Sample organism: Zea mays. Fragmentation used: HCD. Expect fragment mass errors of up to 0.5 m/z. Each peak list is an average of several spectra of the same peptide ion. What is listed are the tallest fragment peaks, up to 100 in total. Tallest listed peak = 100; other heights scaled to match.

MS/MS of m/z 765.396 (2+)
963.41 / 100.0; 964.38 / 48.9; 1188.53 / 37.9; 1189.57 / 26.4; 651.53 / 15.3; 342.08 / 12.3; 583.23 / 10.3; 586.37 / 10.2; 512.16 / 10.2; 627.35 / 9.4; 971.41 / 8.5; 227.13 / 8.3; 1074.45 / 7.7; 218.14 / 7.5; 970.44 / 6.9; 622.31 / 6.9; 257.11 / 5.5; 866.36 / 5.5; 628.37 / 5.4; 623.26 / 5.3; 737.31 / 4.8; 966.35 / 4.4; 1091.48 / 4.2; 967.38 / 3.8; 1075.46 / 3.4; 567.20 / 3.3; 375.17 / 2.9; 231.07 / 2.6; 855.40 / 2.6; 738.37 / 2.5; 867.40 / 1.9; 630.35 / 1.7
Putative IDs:
  EVLPQPDEAVAYAK, 99%
Backbone bonds with an ion: 7 of 13
Order taken from the database: E1-V2, D7-E8, A9-Y12, A13-K14
Ion assignments: 963.41: y9, 964.38: y9 isotope, 1188.53: y11, 1189.57: y11 isotope, 651.53: y12(2+), 342.08: b3, 1074.45: y10-NH3, 218.14: y2, 622.31: y6, 866.36: y8, 1091.48: y10, 1075.46: y10-NH3 isotope, 567.20: b5, 867.40: y8 isotope